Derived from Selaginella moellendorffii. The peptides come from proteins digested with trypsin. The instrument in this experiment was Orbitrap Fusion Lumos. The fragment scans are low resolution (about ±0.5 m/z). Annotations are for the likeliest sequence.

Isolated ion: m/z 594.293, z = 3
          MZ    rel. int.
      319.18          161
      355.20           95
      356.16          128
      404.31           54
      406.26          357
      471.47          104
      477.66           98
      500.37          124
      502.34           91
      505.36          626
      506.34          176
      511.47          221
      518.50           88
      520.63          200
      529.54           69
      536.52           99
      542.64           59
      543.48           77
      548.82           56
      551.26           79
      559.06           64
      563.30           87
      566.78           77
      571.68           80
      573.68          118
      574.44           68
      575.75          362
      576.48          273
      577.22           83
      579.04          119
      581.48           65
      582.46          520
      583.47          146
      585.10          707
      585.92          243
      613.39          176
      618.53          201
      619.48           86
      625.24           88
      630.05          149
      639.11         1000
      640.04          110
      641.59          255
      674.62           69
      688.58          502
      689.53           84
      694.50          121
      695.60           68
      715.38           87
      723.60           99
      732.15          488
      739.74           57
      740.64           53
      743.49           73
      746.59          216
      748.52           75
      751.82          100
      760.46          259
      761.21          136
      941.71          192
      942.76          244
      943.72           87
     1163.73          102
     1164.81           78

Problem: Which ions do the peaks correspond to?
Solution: y3 +GSR at 319.18, y4 +S at 406.26, y5 +V at 505.36, y6 +I at 618.53, y7 +Q at 746.59, y9++ +FQ at 511.47, y10++ +M(ox) at 585.10, y11++ +L at 641.59, b5 at 500.37, b6 +L at 613.39, b9++ +M(ox)FQ at 518.50, b10 +Q at 1163.73, b10++ at 582.46, b11++ +I at 639.11, b12++ +V at 688.58, b13++ +S at 732.15, b7-NH3 at 743.49, b11-H2O++ at 630.05, b7 or b14++ at 760.46, y5 13C at 506.34, y6 13C at 619.48, b10 13C at 1164.81

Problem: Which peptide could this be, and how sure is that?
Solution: AENNALM(ox)FQQIVSGSR
How sure: 99%
Close rivals: n/a

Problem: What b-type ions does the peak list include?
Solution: b5, b6, b9, b10, b11, b12 and b13.

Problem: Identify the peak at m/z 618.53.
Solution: What appears at m/z 618.53 is y6, namely the last 6 residues (IVSGSR), charge 1+.